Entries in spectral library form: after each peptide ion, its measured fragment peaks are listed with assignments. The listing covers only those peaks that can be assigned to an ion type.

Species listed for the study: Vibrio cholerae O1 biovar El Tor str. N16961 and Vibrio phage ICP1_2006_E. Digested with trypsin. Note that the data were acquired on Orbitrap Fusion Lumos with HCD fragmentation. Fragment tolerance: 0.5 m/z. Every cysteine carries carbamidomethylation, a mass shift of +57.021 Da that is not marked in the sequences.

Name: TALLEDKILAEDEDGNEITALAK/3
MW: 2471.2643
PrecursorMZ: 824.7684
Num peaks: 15
173.04 999 b2
201.00 178 y2-NH3
218.07 427 y2
268.15 321 b3-H2O
286.07 398 b3
331.22 212 y3
381.21 211 b4-H2O
402.21 318 y4
503.21 474 y5
599.25 351 b11++
712.24 295 b13-H2O++
807.16 590 b15++
916.31 362 y9
917.35 163 y9 isotope
997.51 197 b9
Estimated confidence: secure, 99%

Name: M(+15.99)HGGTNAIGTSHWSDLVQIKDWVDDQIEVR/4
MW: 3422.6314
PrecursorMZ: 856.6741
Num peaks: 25
175.17 167 y1
257.10 199 y2-NH3 or a2
274.13 527 y2
285.04 308 b2
343.02 193 b7++
403.15 158 y3
516.07 145 y4
590.92 999 b12++
644.14 566 y5
645.21 141 y5 isotope
685.16 181 b7
759.30 714 y6
784.93 738 b15++
798.32 212 b8
841.50 496 b16++
874.30 768 y7
875.20 149 y7 isotope
973.31 599 y8
1159.40 745 y9
1160.41 289 y9 isotope
1274.49 461 y10
1275.39 502 b23++
1313.55 296 y22++
1402.57 394 y11
1403.49 382 y11 isotope
Estimated confidence: secure, 98%